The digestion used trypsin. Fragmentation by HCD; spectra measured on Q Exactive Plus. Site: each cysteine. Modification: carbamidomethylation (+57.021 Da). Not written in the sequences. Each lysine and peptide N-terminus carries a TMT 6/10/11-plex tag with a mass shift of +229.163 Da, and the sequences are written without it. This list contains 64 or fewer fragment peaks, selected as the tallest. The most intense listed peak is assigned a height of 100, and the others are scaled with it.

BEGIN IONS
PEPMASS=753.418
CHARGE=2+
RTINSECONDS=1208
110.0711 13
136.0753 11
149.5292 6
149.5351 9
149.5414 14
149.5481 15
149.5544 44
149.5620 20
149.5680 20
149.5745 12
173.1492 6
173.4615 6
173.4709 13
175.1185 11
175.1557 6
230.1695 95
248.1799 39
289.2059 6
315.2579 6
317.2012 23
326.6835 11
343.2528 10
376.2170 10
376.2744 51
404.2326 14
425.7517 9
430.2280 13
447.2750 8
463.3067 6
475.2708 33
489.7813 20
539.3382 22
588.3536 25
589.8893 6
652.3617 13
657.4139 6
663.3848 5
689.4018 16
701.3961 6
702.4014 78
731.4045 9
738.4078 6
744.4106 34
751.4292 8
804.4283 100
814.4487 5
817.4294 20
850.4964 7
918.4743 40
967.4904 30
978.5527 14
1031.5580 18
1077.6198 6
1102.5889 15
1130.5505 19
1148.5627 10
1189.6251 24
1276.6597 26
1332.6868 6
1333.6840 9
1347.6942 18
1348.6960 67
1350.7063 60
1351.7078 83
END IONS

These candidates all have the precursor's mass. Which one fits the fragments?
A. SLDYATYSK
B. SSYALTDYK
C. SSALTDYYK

SSALTDYYK, labeled C.

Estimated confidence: confident
Fragment ions:
136.08,imm Y
230.17,whole tag
289.21,a1
317.20,b1
376.27,y1
404.23,b2
447.28,a3
475.27,b3
539.34,y2
588.35,b4
689.40,b5
702.40,y3
744.41,parent-H2O^2+
804.43,b6
817.43,y4
918.47,y5
967.49,b7
1031.56,y6
1102.59,y7
1130.55,b8
1189.63,y8